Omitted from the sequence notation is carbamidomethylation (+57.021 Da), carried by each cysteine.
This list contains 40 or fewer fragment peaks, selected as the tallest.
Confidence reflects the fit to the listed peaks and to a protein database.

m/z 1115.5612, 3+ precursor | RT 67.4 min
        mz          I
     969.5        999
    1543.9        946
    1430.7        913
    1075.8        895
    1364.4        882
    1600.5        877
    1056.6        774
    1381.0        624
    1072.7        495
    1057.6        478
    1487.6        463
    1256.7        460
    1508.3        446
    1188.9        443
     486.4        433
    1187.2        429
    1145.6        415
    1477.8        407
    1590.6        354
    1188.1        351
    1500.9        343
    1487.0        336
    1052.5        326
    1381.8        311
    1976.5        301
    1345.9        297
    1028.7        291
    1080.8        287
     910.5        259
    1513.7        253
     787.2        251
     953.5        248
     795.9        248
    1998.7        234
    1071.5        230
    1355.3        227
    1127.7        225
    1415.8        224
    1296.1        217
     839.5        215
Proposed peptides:
- VTTMGEPQEVAFDAIQQGGEEASGQQAVLILK (0.60)
Neutral mass: 3343.662 Da
Peak labels:
- y4, 486.4
- y9, 969.5
- y10, 1056.6
- y10+i, 1057.6
- y11, 1127.7
- b23^2, 1188.9
- y12, 1256.7
- b27^2, 1381.0
- b29-H2O^2, 1477.8
- b29^2, 1487.0
- y29-NH3^2 or y29-H2O^2, 1513.7
- b31-H2O^2, 1590.6

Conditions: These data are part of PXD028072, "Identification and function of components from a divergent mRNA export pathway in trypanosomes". Organism: Trypanosoma cruzi Dm28c. Experimental condition: strain: Dm28c; treatment: pull-down bait TcSub2. Digest: trypsin. The experiment used LTQ Orbitrap XL ETD as its mass spectrometer. Low-resolution MS/MS; allow 0.5 m/z on fragment masses.